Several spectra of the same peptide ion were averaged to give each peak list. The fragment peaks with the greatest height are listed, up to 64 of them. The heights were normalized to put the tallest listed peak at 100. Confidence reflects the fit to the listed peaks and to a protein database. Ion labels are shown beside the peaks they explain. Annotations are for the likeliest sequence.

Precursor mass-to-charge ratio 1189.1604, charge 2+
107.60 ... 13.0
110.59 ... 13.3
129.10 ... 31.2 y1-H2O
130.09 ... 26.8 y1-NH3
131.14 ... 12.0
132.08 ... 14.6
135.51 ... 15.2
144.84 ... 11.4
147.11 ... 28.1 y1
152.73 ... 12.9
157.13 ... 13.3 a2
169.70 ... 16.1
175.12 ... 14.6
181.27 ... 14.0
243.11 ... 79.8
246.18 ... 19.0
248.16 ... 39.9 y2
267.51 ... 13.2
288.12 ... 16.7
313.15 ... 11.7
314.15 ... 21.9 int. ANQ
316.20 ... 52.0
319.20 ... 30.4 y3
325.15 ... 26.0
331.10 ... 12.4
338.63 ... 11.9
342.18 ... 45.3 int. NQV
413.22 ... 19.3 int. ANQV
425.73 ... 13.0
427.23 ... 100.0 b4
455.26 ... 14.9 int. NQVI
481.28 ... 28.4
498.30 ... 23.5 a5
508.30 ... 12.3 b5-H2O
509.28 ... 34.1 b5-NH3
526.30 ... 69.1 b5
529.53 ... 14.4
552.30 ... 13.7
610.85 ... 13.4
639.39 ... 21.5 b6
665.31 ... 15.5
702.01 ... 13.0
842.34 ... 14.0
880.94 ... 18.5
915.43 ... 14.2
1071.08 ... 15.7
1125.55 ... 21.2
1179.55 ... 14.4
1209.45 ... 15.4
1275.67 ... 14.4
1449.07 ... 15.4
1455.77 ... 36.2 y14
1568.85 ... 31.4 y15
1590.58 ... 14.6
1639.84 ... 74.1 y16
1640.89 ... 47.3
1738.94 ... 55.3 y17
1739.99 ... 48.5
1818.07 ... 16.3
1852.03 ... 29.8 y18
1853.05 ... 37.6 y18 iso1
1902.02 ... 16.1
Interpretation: LANQVIVALNIAAMSEALTLATK with a sodium ion in place of a proton (+21.982 Da); the site is not settled
Estimated probability: 90%
Next best: nothing close
Protein's organism: Escherichia coli

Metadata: The analysed material came from Escherichia coli. Method used for fragmentation: HCD.